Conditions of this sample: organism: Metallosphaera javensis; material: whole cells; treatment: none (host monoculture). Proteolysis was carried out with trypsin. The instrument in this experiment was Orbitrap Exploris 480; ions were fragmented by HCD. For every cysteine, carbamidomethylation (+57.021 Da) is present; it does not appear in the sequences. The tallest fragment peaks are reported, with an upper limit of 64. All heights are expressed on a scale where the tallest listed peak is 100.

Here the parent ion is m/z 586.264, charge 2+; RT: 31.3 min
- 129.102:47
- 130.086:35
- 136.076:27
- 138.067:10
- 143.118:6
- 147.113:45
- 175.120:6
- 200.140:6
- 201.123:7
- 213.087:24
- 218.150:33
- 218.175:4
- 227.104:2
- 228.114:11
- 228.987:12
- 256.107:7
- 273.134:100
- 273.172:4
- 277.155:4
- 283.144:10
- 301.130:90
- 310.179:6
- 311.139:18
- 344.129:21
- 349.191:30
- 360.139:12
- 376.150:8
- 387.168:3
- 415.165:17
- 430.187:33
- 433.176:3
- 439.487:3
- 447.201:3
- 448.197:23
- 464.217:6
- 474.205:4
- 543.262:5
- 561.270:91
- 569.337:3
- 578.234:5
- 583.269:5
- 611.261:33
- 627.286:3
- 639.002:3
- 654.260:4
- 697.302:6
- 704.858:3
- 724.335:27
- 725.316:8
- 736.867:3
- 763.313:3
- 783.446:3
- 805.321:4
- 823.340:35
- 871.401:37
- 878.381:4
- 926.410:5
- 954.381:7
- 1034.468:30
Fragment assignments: {"147.113": "y1 +K", "218.150": "y2 +A", "349.191": "y3 +M", "464.217": "y4 +D", "561.270": "y5 +P", "724.335": "y6 +Y", "871.401": "y7 +F", "1034.468": "y8 +Y", "301.130": "b2 +HY", "448.197": "b3 +F", "611.261": "b4 +Y", "823.340": "b6 +PD", "954.381": "b7 +M", "129.102": "y1-18", "130.086": "y1-17", "200.140": "y2-18", "201.123": "y2-17", "543.262": "y5-18", "430.187": "b3-18", "273.134": "a2", "583.269": "a4", "213.087": "int(PD)", "283.144": "int(YF-28)", "311.139": "int(YF)", "344.129": "int(PDM)", "376.150": "int(YPD)", "415.165": "int(PDMA)", "474.205": "int(YFY)", "136.076": "imm Y"}
Possible identities:
1) HYFYPDMAK [0.99]
Modified residues: none; Molecular formula: C56H74N12O14S; Calculated monoisotopic mass: 1170.5168 Da; Cleavages seen: 8 of 8; Order taken from the database: none